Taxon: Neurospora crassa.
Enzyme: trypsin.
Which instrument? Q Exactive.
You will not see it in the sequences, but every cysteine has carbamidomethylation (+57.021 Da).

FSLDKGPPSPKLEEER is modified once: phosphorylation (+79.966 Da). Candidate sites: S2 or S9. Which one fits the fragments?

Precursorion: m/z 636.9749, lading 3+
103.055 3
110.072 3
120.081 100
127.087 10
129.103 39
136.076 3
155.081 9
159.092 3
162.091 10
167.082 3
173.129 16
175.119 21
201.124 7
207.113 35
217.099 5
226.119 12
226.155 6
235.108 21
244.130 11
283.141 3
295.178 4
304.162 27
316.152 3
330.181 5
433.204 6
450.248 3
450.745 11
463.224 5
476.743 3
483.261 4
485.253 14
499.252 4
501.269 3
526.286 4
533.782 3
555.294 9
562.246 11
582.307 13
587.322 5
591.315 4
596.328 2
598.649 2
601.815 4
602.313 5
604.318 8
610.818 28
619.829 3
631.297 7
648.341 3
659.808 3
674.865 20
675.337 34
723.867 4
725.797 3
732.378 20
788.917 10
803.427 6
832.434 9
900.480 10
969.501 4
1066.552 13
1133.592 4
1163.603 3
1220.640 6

S9 bears the modification, and the peptide is FSLDKGPPS[Phospho]PKLEEER. What is seen for b2+ at 235.108, b4+ at 463.224 and y11++ at 659.808 fits S9 and does not fit S2.

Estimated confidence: 99%
Fragment matches:
m/z 120.081: Imm-F
m/z 127.087: int(GP-CO)
m/z 155.081: int(GP)
m/z 173.129: int(SL-CO)
m/z 175.119: y1+
m/z 201.124: int(SL)
m/z 207.113: a2+
m/z 217.099: b2-H2O+
m/z 226.155: int(PK)
m/z 235.108: b2+
m/z 244.130: int(DK)
m/z 304.162: y2+
m/z 316.152: int(SLD)
m/z 330.181: b3-H2O+
m/z 433.204: y3+
m/z 450.745: y7++
m/z 463.224: b4+
m/z 485.253: y8-H3PO4++
m/z 533.782: y9-H3PO4++
m/z 562.246: y4+
m/z 582.307: y10-H3PO4++
m/z 591.315: b5+
m/z 604.318: precursor-H3PO4+++
m/z 610.818: y11-H3PO4++
m/z 631.297: y10++
m/z 648.341: b6+
m/z 659.808: y11++
m/z 674.865: y12-H3PO4++
m/z 675.337: y5+
m/z 732.378: y13-H3PO4++
m/z 788.917: y14-H3PO4++
m/z 803.427: y6+
m/z 832.434: y15-H3PO4++
m/z 900.480: y7+
m/z 969.501: y8-H3PO4+
m/z 1066.552: y9-H3PO4+
m/z 1163.603: y10-H3PO4+
m/z 1220.640: y11-H3PO4+